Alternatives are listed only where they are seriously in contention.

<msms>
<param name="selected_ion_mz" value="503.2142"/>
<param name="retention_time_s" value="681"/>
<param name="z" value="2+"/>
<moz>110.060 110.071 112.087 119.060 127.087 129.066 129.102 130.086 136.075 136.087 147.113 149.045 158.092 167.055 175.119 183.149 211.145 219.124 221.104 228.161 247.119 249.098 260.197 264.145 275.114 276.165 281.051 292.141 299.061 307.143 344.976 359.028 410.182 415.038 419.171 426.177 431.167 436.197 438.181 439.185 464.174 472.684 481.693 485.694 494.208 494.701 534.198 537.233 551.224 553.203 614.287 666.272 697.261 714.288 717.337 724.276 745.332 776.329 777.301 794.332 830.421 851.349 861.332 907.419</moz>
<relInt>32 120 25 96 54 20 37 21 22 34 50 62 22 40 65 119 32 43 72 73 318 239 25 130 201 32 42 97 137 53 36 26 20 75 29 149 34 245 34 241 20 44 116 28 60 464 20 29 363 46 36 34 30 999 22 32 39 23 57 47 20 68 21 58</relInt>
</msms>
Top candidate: [Delta:H(2)C(2)]-QHYDC[Carbamidomethyl]TR
Conf.: moderate
Measured neutral mass: 1004.414 Da
Peaks accounted for: 110.07 is H immonium, 112.09 is R-NH3 immonium, 127.09 is a1, 136.08 is Y immonium, 158.09 is y1-NH3, 175.12 is y1, 264.15 is a2, 275.11 is b2-NH3, 276.17 is y2, 292.14 is b2, 419.17 is y3-NH3, 426.18 is y6^2+, 436.20 is y3, 438.18 is b3-NH3, 494.21 is p-H2O^2+, 494.70 is p-NH3^2+, 534.20 is y4-NH3, 551.22 is y4, 553.20 is b4-NH3, 697.26 is y5-NH3, 714.29 is y5, 851.35 is y6

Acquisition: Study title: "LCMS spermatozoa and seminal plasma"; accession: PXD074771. Sample source (organism): Equus caballus. Ejaculates separated into seminal plasma and sperm pellet; proteins digested and analysed by Vanquish nanoLC with Orbitrap Exploris 240 in DDA mode; Sequest HT search against horse UniProt proteome, 1% FDR. Sample conditions: material: spermatozoa (semen pellet). The digest was prepared with trypsin. Fragmentation by HCD.